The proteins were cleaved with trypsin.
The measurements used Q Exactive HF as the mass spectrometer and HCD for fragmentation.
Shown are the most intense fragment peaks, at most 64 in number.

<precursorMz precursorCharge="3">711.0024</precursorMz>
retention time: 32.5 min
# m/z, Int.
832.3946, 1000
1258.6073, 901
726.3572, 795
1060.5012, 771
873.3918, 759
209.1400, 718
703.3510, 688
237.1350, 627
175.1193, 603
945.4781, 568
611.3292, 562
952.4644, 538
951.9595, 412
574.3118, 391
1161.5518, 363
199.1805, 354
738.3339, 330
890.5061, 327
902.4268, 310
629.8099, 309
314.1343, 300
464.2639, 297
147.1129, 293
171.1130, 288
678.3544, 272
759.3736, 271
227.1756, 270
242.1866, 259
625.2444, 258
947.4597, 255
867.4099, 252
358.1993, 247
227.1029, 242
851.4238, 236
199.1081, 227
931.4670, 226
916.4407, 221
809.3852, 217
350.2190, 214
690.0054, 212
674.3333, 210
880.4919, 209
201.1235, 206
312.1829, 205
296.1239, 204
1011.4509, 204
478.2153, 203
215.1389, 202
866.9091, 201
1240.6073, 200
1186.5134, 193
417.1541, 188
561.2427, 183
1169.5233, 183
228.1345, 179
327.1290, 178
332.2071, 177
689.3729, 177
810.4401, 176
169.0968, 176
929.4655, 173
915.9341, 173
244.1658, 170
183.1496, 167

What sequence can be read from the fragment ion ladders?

The precursor at m/z 711.0024, charge 3+, has a neutral mass of 2129.985 Da.

y series, read from the C-terminus, starting from water plus a proton (19.018):
y1 175.1193: +156.1015 = R
y 574.3118: +399.1925 = residues not identified by this step
y 703.3510: +129.0392 = E
y 832.3946: +129.0436 = E
y 945.4781: +113.0835 = L/I
y 1060.5012: +115.0231 = D
y 1161.5518: +101.0506 = T
y 1258.6073: +97.0555 = P
Whole peptide (MH+) minus the last y ion: 872.39 = residues not identified by this step

Here is the b series, read from the N-terminus and starting from a proton (1.007):
b2 237.1350: +236.1277 = perhaps H + V (order unknown)
b3 350.2190: +113.0840 = L/I
b4 464.2639: +114.0449 = N
b5 611.3292: +147.0653 = F
b6 726.3572: +115.0280 = D
b7 873.3918: +147.0346 = M(+15.99)
b 1186.5134: +313.1216 = residues not identified by this step

Combined: {236.1277}LNFDM[Oxidation]PTDLEE{399.1925}R. These steps give only the mass of each gap. L is written for L/I.

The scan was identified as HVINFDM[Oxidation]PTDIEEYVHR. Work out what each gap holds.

236.1277 Da is HV, whose residues add up to 236.127.
399.1925 Da is YVH, whose residues add up to 399.191.
Peptide mass: 2129.984 Da (calculated).

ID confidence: secure, 99%
What each peak is: [(171.1130, "internal-PT-CO"), (175.1193, "y1"), (199.1081, "internal-PT"), (209.1400, "a2"), (228.1345, "internal-IN"), (237.1350, "b2"), (296.1239, "internal-PTD-H2O"), (314.1343, "internal-PTD"), (332.2071, "b3-H2O"), (350.2190, "b3"), (464.2639, "b4"), (574.3118, "y4"), (611.3292, "b5"), (629.8099, "y10++"), (703.3510, "y5"), (726.3572, "b6"), (832.3946, "y6"), (873.3918, "b7"), (945.4781, "y7"), (1060.5012, "y8"), (1161.5518, "y9"), (1186.5134, "b10"), (1240.6073, "y10-H2O"), (1258.6073, "y10")]